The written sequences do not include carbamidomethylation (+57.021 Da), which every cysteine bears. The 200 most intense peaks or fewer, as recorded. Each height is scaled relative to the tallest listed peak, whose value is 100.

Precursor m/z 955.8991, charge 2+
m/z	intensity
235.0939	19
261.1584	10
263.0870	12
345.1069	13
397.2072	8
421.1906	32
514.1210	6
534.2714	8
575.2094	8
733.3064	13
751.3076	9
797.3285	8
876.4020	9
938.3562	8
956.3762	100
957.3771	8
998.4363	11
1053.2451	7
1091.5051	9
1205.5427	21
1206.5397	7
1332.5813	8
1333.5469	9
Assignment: MMNDDVNNTNNNICNK
Probability correct: 0.90
Formula: C72H119N25O30S3
Calculated mass: 1909.7717 Da
Error: +6.3 ppm
Matched intensity: 41%
Bonds covered: 7 of 15
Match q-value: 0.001
Measured neutral mass: 1909.784 Da
Order not shown by the fragments: N3-V6, N8-T9, N15-K16
Peak labels:
y3	421.1906
y10	1205.5427
a2	235.0939
int(NDD)	345.1069
b2	263.0870
y2	261.1584
y7	876.4020
y9	1091.5051
y4	534.2714
y10 13C	1206.5397

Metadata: Recorded for this sample: organism: Plasmodium falciparum; strain: NF54; extract: streptavidin pull-down of biotinylated proteins; method: nanoLC-MS/MS Orbitrap Exploris 480 DDA positive mode. Digest: trypsin. Note that fragmentation was by HCD.